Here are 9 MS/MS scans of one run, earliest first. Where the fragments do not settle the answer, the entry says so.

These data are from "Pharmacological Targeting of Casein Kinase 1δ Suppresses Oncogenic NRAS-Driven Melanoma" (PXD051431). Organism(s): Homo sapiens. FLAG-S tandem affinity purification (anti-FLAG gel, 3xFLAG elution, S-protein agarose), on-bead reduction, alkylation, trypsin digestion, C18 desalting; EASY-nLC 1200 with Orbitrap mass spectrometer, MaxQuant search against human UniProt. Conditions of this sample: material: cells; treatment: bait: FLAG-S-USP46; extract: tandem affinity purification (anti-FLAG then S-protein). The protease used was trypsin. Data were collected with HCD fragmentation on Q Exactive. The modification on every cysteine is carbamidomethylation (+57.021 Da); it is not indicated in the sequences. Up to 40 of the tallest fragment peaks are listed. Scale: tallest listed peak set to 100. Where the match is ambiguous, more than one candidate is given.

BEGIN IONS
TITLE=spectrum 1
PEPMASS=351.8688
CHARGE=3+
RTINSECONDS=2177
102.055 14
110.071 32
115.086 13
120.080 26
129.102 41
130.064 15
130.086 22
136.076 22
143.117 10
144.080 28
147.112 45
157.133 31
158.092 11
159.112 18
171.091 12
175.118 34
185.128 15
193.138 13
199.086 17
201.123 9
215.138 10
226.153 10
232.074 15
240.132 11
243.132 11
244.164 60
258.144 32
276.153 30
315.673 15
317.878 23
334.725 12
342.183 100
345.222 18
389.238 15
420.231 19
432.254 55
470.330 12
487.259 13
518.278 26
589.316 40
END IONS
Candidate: TLHAQ[Deamidated]IIEK
How sure: probable
PTMs: deamidation on Q5
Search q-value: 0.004
Protein: Angiomotin (AMOT, Q4VCS5)
Protein positions: 750-758
Organism: Homo sapiens
Neutral mass: 1052.585 Da
Order not fixed by the main ion series: T1-L2, H3-I6
Explained peaks:
m/z 102.055: imm. E
m/z 110.071: imm. H
m/z 129.102: y1-H2O+
m/z 130.086: y1-NH3+
m/z 147.112: y1+
m/z 215.138: b2+
m/z 258.144: y2-H2O+
m/z 276.153: y2+
m/z 389.238: y3+
m/z 420.231: y7++

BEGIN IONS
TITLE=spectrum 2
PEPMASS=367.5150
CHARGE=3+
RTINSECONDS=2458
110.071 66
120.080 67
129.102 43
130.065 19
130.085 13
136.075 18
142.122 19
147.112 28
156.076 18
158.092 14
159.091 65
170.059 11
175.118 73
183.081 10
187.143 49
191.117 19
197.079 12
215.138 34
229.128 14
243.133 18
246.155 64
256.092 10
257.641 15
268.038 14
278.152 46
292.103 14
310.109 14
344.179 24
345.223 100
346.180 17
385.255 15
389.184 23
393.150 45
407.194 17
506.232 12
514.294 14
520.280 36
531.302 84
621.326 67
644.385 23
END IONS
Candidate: M[Oxidation]GDHLWVAR
How sure: secure
PTMs: oxidation on M1
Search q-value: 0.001
Protein: Glutamine synthetase (GLUL, P15104)
Protein positions: 214-222
Organism: Homo sapiens
Neutral mass: 1099.523 Da
Order not fixed by the main ion series: M1-H4
Explained peaks:
m/z 110.071: imm. H
m/z 158.092: y1-NH3+
m/z 159.091: imm. W
m/z 175.118: y1+
m/z 229.128: y2-NH3+
m/z 246.155: y2+
m/z 256.092: b3-CH4SO+
m/z 257.641: y4-NH3++
m/z 345.223: y3+
m/z 346.180: precursor-CH4SO+++
m/z 393.150: b4-CH4SO+
m/z 506.232: b5-CH4SO+
m/z 531.302: y4+
m/z 644.385: y5+

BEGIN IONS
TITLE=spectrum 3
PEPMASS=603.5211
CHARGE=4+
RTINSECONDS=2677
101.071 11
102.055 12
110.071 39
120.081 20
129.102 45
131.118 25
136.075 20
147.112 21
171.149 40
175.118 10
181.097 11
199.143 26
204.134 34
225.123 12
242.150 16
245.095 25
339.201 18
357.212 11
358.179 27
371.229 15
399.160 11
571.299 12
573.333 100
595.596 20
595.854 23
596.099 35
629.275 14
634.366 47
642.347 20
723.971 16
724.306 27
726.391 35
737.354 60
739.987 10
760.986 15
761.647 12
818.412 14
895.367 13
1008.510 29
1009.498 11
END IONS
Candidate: LQN[Deamidated]GDLDHM[Oxidation]IPQHCSSELDGK
How sure: probable
PTMs: deamidation on N3 and oxidation on M9
Protein: Metal cation symporter ZIP14 (SLC39A14, Q15043)
Protein positions: 277-297
Organism: Homo sapiens
Neutral mass: 2410.055 Da
Order not fixed by the main ion series: L1-Q2, N3-I10, P11-H13, C14-D19
Explained peaks:
m/z 101.071: imm. Q
m/z 102.055: imm. E
m/z 110.071: imm. H
m/z 129.102: y1-H2O+
m/z 147.112: y1+
m/z 204.134: y2+
m/z 225.123: b2-NH3+
m/z 242.150: b2+
m/z 629.275: y11++
m/z 723.971: y19+++
m/z 724.306: y19+++ isotope
m/z 895.367: y8+

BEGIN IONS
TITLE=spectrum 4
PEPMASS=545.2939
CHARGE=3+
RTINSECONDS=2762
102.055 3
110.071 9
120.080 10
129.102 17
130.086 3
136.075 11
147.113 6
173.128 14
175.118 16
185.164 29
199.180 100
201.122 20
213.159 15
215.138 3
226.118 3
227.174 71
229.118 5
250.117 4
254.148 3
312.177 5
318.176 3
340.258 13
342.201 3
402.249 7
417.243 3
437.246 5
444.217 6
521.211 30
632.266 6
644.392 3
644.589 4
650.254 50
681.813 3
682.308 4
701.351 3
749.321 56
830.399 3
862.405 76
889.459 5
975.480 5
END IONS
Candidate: TERGSDVIIMLVGNK as its M+2 isotope
How sure: uncertain
Alternative assignments: TERGSDVIIMLVGN[Deamidated]K as its M+1 isotope - outside chance
Neutral mass: 1632.860 Da (M+2 peak)
Explained peaks (top candidate):
m/z 102.055: imm. E
m/z 129.102: y1-H2O+
m/z 130.086: y1-NH3+
m/z 147.113: y1+
m/z 318.176: y3+
m/z 417.243: y4+
m/z 444.217: b4+

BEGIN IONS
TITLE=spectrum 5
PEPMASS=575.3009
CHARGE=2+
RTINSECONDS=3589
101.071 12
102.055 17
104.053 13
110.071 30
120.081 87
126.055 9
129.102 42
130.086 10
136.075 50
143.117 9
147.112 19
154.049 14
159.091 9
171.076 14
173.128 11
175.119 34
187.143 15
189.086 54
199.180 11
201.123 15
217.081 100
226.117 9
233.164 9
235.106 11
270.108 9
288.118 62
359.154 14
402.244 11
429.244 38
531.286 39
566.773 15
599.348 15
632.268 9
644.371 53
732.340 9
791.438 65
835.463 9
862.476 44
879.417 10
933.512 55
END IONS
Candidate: SEAAFIENLR
How sure: secure
PTMs: none
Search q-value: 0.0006
Protein: Unconventional myosin-Ic (MYO1C, O00159)
Protein positions: 59-68
Organism: Homo sapiens
Neutral mass: 1148.587 Da
Order not fixed by the main ion series: S1-E2, N8-L9
Explained peaks:
m/z 102.055: imm. E
m/z 120.081: imm. F
m/z 175.119: y1+
m/z 189.086: a2+
m/z 217.081: b2+
m/z 270.108: b3-H2O+
m/z 288.118: b3+
m/z 359.154: b4+
m/z 402.244: y3+
m/z 531.286: y4+
m/z 644.371: y5+
m/z 791.438: y6+
m/z 862.476: y7+
m/z 933.512: y8+

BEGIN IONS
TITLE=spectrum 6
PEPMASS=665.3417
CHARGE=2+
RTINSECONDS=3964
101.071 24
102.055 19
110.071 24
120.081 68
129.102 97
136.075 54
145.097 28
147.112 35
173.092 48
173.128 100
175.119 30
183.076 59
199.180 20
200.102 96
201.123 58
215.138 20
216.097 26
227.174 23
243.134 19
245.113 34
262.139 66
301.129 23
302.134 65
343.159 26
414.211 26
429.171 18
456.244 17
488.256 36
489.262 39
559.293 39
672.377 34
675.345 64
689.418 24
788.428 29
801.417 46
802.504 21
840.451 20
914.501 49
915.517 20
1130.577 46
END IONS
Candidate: AQNDLIWNIKD
How sure: secure
PTMs: none
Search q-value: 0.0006
Protein: Poly [ADP-ribose] polymerase 1 (PARP1, P09874)
Protein positions: 240-250
Organism: Homo sapiens
Neutral mass: 1328.669 Da
Order not fixed by the main ion series: A1-Q2, N3-D4, N8-I9, K10-D11
Explained peaks:
m/z 101.071: imm. Q
m/z 183.076: b2-NH3+
m/z 200.102: b2+
m/z 245.113: y2-NH3+
m/z 262.139: y2+
m/z 343.159: internal NDL
m/z 414.211: internal IWN
m/z 429.171: b4+
m/z 456.244: internal NDLI
m/z 489.262: y4+
m/z 675.345: y5+
m/z 788.428: y6+
m/z 1130.577: y9+

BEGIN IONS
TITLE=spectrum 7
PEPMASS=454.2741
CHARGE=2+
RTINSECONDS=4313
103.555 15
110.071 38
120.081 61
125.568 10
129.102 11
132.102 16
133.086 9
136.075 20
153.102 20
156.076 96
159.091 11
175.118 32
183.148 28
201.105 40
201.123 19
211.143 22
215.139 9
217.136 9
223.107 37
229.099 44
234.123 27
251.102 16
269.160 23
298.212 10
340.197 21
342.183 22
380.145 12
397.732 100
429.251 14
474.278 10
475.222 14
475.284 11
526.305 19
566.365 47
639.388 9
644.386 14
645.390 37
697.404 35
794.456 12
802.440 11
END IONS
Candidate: LPMILALH
How sure: secure
PTMs: none
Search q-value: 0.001
Neutral mass: 906.534 Da
Order not fixed by the main ion series: none
Explained peaks:
m/z 110.071: imm. H
m/z 156.076: y1+
m/z 183.148: a2+
m/z 201.105: internal PM-CO
m/z 211.143: b2+
m/z 229.099: internal PM
m/z 269.160: y2+
m/z 298.212: internal ILA
m/z 340.197: y3+
m/z 342.183: b3+
m/z 397.732: y7++
m/z 429.251: internal MILA
m/z 526.305: internal PMILA
m/z 566.365: y5+
m/z 639.388: b6+
m/z 697.404: y6+
m/z 794.456: y7+

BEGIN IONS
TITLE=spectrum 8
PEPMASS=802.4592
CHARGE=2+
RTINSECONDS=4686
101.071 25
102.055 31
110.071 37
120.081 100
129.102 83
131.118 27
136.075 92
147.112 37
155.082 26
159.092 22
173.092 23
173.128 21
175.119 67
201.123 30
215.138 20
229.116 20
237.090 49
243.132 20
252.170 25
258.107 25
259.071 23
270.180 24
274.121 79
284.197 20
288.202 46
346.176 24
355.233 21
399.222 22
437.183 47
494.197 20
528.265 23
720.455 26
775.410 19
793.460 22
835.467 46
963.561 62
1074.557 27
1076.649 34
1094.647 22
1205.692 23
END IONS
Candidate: K[Formyl]IEEIKDFLLTAR
How sure: outside chance
Neutral mass: 1602.904 Da
Explained peaks:
m/z 102.055: imm. E
m/z 120.081: imm. F
m/z 129.102: a1+
m/z 175.119: y1+
m/z 252.170: b2-H2O+
m/z 270.180: b2+
m/z 399.222: b3+
m/z 528.265: b4+
m/z 835.467: y7+
m/z 963.561: y8+
m/z 1076.649: y9+
m/z 1205.692: y10+

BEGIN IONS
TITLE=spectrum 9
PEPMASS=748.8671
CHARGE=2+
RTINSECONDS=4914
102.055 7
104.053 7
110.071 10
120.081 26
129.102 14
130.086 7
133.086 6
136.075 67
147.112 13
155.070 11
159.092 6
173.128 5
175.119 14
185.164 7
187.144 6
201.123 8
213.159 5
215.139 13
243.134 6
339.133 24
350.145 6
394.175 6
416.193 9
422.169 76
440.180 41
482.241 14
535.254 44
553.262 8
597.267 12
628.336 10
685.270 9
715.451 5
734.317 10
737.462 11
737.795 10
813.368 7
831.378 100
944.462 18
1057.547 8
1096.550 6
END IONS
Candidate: [Formyl]-FYTLIPHDFGMK
How sure: probable
PTMs: formylation on the N-terminus
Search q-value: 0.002
Protein: Poly [ADP-ribose] polymerase 1 (PARP1, P09874)
Protein positions: 736-747
Organism: Homo sapiens
Neutral mass: 1495.720 Da
Order not fixed by the main ion series: F1-Y2, P6-H7, F9-M11
Explained peaks:
m/z 104.053: imm. M
m/z 110.071: imm. H
m/z 120.081: imm. F
m/z 129.102: y1-H2O+
m/z 130.086: y1-NH3+
m/z 136.075: imm. Y
m/z 147.112: y1+
m/z 187.144: internal TL-CO
m/z 215.139: internal TL
m/z 339.133: b2+
m/z 350.145: internal PHD
m/z 416.193: y7++
m/z 422.169: b3-H2O+
m/z 440.180: b3+
m/z 482.241: y4+
m/z 535.254: b4-H2O+
m/z 553.262: b4+
m/z 597.267: y5+
m/z 685.270: internal PHDFGM
m/z 813.368: y7-H2O+
m/z 831.378: y7+
m/z 944.462: y8+
m/z 1057.547: y9+